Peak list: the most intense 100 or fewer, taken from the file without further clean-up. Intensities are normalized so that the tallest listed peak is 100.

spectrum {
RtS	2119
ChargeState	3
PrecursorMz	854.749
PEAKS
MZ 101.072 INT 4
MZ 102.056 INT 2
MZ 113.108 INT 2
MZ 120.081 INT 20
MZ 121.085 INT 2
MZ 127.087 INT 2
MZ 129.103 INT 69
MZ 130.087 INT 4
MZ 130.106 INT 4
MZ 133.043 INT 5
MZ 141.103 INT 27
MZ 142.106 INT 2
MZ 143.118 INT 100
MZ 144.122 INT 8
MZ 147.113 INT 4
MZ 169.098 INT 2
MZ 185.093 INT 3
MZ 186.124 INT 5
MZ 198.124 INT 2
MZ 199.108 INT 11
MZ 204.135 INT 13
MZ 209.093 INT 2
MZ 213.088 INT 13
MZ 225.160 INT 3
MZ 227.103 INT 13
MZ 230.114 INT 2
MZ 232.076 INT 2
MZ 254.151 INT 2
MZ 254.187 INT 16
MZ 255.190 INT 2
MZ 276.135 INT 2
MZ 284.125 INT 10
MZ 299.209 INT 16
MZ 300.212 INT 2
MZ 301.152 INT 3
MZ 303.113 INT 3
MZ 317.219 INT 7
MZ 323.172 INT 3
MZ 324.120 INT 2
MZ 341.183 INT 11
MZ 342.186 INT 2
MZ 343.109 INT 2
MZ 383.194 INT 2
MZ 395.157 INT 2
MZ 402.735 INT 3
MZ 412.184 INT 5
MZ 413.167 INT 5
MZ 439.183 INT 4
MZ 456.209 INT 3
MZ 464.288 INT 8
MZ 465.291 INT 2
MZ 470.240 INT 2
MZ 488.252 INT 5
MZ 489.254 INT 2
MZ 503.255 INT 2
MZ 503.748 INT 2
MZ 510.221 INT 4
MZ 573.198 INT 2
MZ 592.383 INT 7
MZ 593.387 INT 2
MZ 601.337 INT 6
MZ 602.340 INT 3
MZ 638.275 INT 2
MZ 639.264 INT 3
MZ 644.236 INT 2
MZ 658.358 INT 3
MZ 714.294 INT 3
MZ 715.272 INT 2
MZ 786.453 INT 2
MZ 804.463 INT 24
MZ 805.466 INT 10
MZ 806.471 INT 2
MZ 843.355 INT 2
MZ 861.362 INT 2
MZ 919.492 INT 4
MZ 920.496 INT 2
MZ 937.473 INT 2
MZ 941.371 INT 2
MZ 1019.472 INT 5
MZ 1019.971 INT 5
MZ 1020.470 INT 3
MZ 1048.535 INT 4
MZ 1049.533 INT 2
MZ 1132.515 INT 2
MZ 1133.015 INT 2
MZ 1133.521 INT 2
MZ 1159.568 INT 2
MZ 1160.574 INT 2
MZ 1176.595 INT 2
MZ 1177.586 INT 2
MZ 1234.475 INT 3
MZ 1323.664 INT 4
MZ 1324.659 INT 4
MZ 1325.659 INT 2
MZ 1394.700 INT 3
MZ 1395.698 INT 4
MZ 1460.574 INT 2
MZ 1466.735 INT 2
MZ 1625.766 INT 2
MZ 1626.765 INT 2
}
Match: LK(+58.01)PEPDAQC(+57.02)AAFQEDPDKFLGK (50%); (+58.01)-LKPEPDAQC(+57.02)AAFQEDPDKFLGK (10%)
The doubt is over which residue is modified.
Ions assigned for the leading candidate:
mz,ion
101.072,immonium Q
102.056,immonium E
120.081,immonium F
121.085,immonium F iso1
129.103,y1-H2O
130.087,y1-NH3
130.106,y1-H2O iso1
133.043,immonium C(cam)
147.113,y1
186.124,y2-H2O
204.135,y2
284.125,PDA internal
299.209,y3-H2O
300.212,y3-H2O iso1
303.113,C(+57.02)AA internal
317.219,y3
341.183,PDK internal
342.186,PDK internal iso1
402.735,y7++
412.184,PDAQ internal
413.167,EPDA internal
439.183,PEPD internal
456.209,DPDK internal
464.288,y4
465.291,y4 iso1
488.252,PDKF internal
489.254,PDKF internal iso1
510.221,PEPDA internal
592.383,y5
593.387,y5 iso1
601.337,PDKFL internal
602.340,PDKFL internal iso1
658.358,PDKFLG internal
786.453,y7-H2O
804.463,y7
805.466,y7 iso1
806.471,y7 iso2
919.492,y8
920.496,y8 iso1
937.473,b8
1048.535,y9
1049.533,y9 iso1
1159.568,y10-NH3
1160.574,y10-NH3 iso1
1176.595,y10
1323.664,y11
1324.659,y11 iso1
1325.659,y11 iso2
1394.700,y12
1395.698,y12 iso1
1625.766,y14
1626.765,y14 iso1

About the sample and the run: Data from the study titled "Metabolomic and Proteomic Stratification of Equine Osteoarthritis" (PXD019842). Source species: Equus caballus. Sample details: material: synovial fluid; extract: native (no depletion). Enzyme used for proteolysis: trypsin. Instrument | Q Exactive.